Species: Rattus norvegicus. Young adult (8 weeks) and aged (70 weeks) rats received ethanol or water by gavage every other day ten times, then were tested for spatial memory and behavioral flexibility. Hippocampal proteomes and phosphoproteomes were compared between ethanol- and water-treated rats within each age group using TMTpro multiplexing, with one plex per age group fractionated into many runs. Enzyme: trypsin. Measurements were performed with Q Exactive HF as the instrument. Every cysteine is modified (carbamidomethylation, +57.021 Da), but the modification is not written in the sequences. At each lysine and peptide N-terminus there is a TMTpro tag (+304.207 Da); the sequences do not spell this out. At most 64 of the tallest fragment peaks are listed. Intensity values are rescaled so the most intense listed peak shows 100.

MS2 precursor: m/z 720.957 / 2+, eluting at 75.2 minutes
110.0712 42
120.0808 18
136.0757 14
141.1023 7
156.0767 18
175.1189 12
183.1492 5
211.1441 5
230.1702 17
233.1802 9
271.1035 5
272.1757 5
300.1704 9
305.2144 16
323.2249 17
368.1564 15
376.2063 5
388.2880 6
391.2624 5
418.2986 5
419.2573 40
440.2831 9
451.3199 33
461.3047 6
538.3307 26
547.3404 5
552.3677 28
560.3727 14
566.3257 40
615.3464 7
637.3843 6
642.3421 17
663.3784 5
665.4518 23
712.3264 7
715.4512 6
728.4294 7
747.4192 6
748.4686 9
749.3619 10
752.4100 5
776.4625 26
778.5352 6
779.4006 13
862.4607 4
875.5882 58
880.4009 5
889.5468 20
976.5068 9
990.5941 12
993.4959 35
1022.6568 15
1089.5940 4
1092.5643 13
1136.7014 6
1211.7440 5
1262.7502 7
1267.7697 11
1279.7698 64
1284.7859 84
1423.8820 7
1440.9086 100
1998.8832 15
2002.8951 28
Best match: NFPLLTK (0.99)
Monoisotopic mass: 1439.8997 Da; Explained intensity: 44%; Backbone bonds with an ion: 6 of 6; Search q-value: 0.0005; Protein match: Tryptophan 5-hydroxylase 2 (Tph2, Q8CGU9); Location: 237-243; Species: Rattus norvegicus; Neutral mass: 1439.899 Da
Fragment matches:
| m/z | ion |
|---|---|
| 120.0808 | F immonium |
| 305.2144 | intact tag |
| 391.2624 | a1 |
| 419.2573 | b1 |
| 451.3199 | y1 |
| 538.3307 | a2 |
| 552.3677 | y2 |
| 566.3257 | b2 |
| 663.3784 | b3 |
| 665.4518 | y3 |
| 748.4686 | a4 |
| 776.4625 | b4 |
| 778.5352 | y4 |
| 875.5882 | y5 |
| 889.5468 | b5 |
| 990.5941 | b6 |
| 1022.6568 | y6 |
| 1440.9086 | precursor |